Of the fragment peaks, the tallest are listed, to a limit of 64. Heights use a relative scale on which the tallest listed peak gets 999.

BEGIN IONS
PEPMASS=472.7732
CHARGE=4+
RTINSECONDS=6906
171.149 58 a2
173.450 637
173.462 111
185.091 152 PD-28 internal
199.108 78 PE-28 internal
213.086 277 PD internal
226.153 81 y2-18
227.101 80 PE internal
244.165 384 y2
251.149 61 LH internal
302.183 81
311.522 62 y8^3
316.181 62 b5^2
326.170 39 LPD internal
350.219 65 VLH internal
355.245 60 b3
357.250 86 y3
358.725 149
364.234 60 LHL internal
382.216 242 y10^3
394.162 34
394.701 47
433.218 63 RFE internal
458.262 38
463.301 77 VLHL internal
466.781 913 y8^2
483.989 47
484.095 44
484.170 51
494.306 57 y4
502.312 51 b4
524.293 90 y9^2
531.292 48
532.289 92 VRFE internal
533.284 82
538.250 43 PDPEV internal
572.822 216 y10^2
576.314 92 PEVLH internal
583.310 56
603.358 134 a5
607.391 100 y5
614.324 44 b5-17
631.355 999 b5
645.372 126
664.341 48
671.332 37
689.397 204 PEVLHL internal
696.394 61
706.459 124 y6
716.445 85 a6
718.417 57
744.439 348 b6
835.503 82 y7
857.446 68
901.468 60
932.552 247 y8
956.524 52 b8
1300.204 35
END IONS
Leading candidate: VVRFELPDPEVLHLPK, high, 99%
Mods: none
Monoisotopic mass: 1887.0618 Da
Precursor mass error: +1.0 ppm
Bond coverage: 12 of 15
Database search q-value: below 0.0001
Source protein: Bacterial type II secretion system protein E domain-containing protein (CLOSTASPAR_01713, C0CXJ0)
Position in protein: 101-116
Taxon: [Clostridium] asparagiforme
Residues the ladder does not order: V1-R3, P15-K16

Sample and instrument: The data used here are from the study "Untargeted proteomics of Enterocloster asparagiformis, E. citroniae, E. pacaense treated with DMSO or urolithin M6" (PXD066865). Study of urolithin metabolism by gut Enterocloster species. Cultures of E. asparagiformis, E. citroniae and E. pacaense were treated with urolithin M6 or DMSO vehicle, and untargeted proteomics was used to find proteins induced by the urolithin, leading to a 10-hydroxy urolithin dehydroxylase operon (uxd). The sample: material: cell lysate; treatment: vehicle (DMSO); time: 4 h. Proteins were proteolysed with trypsin. Mass spectrometer: Orbitrap Fusion.